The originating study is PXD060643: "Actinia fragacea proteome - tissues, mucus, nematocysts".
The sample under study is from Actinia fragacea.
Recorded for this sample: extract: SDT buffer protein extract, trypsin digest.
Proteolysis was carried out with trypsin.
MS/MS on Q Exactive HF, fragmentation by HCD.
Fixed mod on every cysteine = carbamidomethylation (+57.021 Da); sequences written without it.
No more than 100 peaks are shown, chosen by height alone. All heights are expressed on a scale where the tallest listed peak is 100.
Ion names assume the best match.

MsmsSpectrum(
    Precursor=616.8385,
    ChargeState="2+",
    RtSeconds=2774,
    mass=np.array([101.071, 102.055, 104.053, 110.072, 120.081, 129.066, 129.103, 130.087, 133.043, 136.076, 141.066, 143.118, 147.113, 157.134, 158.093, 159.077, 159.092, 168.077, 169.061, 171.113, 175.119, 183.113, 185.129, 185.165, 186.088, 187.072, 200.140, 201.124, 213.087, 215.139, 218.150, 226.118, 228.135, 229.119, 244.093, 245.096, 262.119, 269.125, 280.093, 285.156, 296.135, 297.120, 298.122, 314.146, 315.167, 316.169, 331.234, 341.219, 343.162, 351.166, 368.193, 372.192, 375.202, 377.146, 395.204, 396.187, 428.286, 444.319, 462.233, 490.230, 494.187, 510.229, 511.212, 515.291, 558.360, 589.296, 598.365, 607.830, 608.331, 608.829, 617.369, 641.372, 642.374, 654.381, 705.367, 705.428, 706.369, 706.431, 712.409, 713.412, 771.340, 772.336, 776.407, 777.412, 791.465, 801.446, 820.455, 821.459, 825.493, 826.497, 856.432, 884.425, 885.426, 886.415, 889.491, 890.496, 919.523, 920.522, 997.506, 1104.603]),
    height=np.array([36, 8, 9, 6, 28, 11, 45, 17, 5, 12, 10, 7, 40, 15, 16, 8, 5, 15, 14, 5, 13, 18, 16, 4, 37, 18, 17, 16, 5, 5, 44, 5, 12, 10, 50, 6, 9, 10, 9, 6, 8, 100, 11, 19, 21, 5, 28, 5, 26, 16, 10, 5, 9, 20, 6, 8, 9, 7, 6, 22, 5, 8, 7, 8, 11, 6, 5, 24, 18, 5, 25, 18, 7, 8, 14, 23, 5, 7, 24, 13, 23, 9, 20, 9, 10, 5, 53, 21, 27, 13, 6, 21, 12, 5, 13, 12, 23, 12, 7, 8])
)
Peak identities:
101.071,a(1)
120.081,Imm-F
129.103,y(1)-H2O
130.087,y(1)-NH3
147.113,y(1)
157.134,int IA-CO
158.093,a(2)
168.077,b(2)-H2O
169.061,b(2)-NH3
185.129,int IA
186.088,b(2)
200.140,y(2)-H2O
201.124,y(2)-NH3
218.150,y(2)
228.135,int QV
262.119,int FN
285.156,int GQV
296.135,b(3)-H2O
297.120,b(3)-NH3
298.122,b(3)-NH3 iso1
314.146,b(3)
331.234,y(3)
341.219,int NII
343.162,int QVD
375.202,int FNI
377.146,int DFN
395.204,b(4)-H2O
396.187,b(4)-NH3
444.319,y(4)
490.230,int QVDF
510.229,b(5)-H2O
511.212,b(5)-NH3
515.291,y(9)-H2O²⁺
558.360,y(5)
607.830,prec-H2O²⁺
608.331,prec-H2O²⁺ iso1
608.829,prec-H2O²⁺ iso2
705.428,y(6)
706.431,y(6) iso1
771.340,b(7)-H2O
820.455,y(7)
821.459,y(7) iso1
884.425,b(8)-H2O
885.426,b(8)-H2O iso1
919.523,y(8)
920.522,y(8) iso1
997.506,b(9)-H2O
1104.603,y(10)
Proposed peptides:
#1 QGQVDFNIIAK - 99%
Modified residues: none | Molecular formula: C55H89N15O17 | Monoisotopic mass: 1231.6561 Da | Bond coverage: 10 of 10 | Protein match: Adenosine deaminase (LOC116293184, A0A6P8HN78) | Residues: 175-185 | Order taken from the database: none